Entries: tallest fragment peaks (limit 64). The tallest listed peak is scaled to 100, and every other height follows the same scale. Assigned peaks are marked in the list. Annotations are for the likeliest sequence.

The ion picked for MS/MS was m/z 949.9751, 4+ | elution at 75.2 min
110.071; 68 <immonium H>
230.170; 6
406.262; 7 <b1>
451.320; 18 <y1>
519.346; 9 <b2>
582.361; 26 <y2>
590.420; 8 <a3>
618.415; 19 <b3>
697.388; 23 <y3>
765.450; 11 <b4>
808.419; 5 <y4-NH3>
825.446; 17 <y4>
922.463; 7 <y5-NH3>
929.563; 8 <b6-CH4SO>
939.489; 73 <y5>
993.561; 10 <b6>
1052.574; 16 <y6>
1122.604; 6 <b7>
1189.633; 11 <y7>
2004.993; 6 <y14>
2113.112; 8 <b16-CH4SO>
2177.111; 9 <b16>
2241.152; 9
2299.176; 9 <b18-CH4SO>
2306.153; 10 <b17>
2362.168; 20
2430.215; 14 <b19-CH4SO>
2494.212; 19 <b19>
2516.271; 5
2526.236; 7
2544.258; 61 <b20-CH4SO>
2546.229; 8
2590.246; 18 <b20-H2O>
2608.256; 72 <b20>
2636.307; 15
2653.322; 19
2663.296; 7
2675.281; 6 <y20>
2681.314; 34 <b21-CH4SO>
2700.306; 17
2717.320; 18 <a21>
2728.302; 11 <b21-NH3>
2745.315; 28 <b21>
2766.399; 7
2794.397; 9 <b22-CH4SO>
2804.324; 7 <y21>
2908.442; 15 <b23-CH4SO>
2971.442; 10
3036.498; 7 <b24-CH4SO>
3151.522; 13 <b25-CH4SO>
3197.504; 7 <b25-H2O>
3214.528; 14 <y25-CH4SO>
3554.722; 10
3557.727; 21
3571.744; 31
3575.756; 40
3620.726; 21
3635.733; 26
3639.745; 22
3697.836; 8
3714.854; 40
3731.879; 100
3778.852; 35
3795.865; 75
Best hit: [TMTpro]-TLVM[Oxidation]LDEQGEQLDRVEEGMNHINQDMK[TMTpro]
Certainty: very strong
Mods: a TMTpro tag on the N-terminus, oxidation on M4 and a TMTpro tag on K27
Error: -0.4 ppm
Bond coverage: 17 of 26
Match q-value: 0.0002
Neutral mass: 3795.871 Da
Order not fixed by the main ion series: L5-D6, Q8-D13, R14-E16, G18-M19

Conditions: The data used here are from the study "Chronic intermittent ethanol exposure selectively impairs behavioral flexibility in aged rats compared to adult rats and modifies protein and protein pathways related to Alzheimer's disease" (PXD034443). Organism: Rattus norvegicus. The sample: material: hippocampus; time: aged (70 weeks old at start); tmt mix: ethanol gavage and water gavage rats; fraction: 16. Digestion enzyme: trypsin. The experiment used Q Exactive HF as its mass spectrometer.